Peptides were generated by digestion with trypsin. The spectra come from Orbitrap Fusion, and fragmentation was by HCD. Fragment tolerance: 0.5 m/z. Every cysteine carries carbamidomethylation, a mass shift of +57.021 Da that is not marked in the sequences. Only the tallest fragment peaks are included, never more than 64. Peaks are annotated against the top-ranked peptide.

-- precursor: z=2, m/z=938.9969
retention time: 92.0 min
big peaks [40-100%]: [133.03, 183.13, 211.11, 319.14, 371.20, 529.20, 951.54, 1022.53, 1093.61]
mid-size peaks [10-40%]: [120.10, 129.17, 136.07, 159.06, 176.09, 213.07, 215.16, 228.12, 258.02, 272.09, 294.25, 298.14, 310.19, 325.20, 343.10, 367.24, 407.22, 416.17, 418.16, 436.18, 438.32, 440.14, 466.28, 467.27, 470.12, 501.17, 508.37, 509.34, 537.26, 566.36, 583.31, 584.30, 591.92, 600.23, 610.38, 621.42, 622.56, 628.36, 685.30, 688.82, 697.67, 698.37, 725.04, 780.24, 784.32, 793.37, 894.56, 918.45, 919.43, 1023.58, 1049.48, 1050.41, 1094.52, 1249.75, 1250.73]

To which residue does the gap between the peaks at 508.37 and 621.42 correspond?
The interval measures 113.05 and matches leucine or isoleucine (L/I), residue mass 113.08.

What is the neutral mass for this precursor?
1875.979 Da, the result of (m/z minus 1.00728) times 2.

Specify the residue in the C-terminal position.
Lysine (K)

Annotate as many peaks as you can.
294.25 y2 +FK
407.22 y3 +L
508.37 y4 +T
621.42 y5 +I
793.37 y7 +GD
894.56 y8 +T
951.54 y9 +G
1022.53 y10 +A
1093.61 y11 +A
1249.75 y13 +GV
780.24 y16++ +PIV
159.06 b2 +SA
319.14 b3 +C
416.17 b4 +P
529.20 b5 +I
628.36 b6 +V
685.30 b7 +G
784.32 b8 +V
129.17 y1-H2O
610.38 b6-H2O
120.10 imm. F
622.56 y5 13C
1023.58 y10 13C
1094.52 y11 13C
1250.73 y13 13C

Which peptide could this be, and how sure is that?
SACPIVGVAAGTGDITLFK (very high, 99%)

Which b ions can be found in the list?
b2, b3, b4, b5, b6, b7 and b8.

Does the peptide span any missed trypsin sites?
Missed cleavages: none.

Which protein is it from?
Lipoprotein (NS319_16735, A0A147HSK8, Sphingomonas sanguinis), residues 35 to 53 (not unique: other genes encoding it, 3).